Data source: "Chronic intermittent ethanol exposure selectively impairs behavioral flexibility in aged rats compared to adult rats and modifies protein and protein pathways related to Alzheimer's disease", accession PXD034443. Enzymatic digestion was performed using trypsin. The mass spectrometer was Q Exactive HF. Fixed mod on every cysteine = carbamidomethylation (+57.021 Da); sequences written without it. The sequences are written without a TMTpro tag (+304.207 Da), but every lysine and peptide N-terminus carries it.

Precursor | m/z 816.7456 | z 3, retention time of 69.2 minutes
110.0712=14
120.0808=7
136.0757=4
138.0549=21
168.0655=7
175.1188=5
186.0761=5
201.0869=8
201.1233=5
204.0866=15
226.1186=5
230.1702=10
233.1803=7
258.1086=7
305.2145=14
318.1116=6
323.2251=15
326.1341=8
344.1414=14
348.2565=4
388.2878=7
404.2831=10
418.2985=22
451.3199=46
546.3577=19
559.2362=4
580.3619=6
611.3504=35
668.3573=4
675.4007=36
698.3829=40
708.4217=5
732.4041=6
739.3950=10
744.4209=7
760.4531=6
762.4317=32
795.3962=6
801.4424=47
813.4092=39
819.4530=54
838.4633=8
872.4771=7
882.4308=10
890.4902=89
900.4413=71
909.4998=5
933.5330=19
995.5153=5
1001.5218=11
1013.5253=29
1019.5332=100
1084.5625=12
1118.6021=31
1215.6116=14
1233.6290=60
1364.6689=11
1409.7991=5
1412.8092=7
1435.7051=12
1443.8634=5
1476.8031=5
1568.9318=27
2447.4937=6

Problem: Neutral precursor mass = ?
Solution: 2447.215 Da, the result of (m/z minus 1.00728) times 3.

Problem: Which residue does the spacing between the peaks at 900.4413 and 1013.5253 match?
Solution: The two peaks differ by 113.0840; this matches leucine or isoleucine (L/I), residue mass 113.0841.

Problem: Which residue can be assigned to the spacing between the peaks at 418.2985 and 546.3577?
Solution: A residue mass of 128.0586, that of glutamine (Q), matches the observed gap of 128.0592.

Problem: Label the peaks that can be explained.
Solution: 451.3199: y1 +K, 611.3504: y2 +C, 698.3829: y3 +S, 813.4092: y4 +D, 900.4413: y5 +S, 1013.5253: y6 +L, 1084.5625: y7 +A, 1215.6116: y8 +M, 418.2985: b1 +I, 546.3577: b2 +Q, 675.4007: b3 +E, 762.4317: b4 +S, 819.4530: b5 +G, 890.4902: b6 +A, 1019.5332: b7 +E, 1118.6021: b8 +V, 1233.6290: b9 +D, 1364.6689: b10 +M, 1435.7051: b11 +A, 795.3962: y4-H2O, 882.4308: y5-H2O, 995.5153: y6-H2O, 744.4209: b4-H2O, 801.4424: b5-H2O, 872.4771: b6-H2O, 1001.5218: b7-H2O, 201.0869: int. AE, 201.1233: int. LS, 258.1086: int. QE, 318.1116: int. DMA, 305.2145: whole tag

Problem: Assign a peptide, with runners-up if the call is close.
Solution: IQESGAEVDMALSDSCK
Assignment confidence: 0.99